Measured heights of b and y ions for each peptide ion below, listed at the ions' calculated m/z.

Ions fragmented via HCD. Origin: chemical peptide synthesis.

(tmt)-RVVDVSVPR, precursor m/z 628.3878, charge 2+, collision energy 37
984.604 0.190 (b(7))
885.536 0.190 (b(6))
870.504 0.200 (y(8))
798.503 0.050 (b(5))
771.436 0.070 (y(7))
699.435 0.720 (b(4))
672.367 0.050 (y(6))
584.408 0.030 (b(3))
557.341 1.000 (y(5))
492.806 0.110 (b(7)++)
485.340 0.020 (b(2))
458.272 0.040 (y(4))
443.271 0.200 (b(6)++)
399.755 0.030 (b(5)++)
386.271 0.160 (b(1))
371.240 0.040 (y(3))
350.221 0.110 (b(4)++)
272.172 0.250 (y(2))
175.119 0.270 (y(1))

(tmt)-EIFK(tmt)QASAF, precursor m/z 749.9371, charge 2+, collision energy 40
1140.661 0.050 (y(8))
1027.577 0.080 (y(7))
880.509 0.100 (y(6))
667.398 0.060 (b(8)++)
631.879 0.280 (b(7)++)
619.365 0.360 (b(3))
588.363 0.320 (b(6)++)
552.845 0.550 (b(5)++)
488.815 0.300 (b(4)++)
472.297 0.570 (b(2))
359.213 1.000 (b(1))
237.123 0.030 (y(2))
166.086 0.050 (y(1))

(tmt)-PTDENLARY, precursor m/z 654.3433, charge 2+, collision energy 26
970.504 0.200 (b(7))
899.467 0.210 (b(6))
880.416 0.050 (y(7))
786.383 0.300 (b(5))
765.389 1.000 (y(6))
672.340 0.280 (b(4))
636.346 0.300 (y(5))
563.806 0.800 (b(8)++)
543.298 0.920 (b(3))
522.303 0.050 (y(4))
428.271 0.040 (b(2))
409.219 0.030 (y(3))
338.182 0.040 (y(2))
182.081 0.040 (y(1))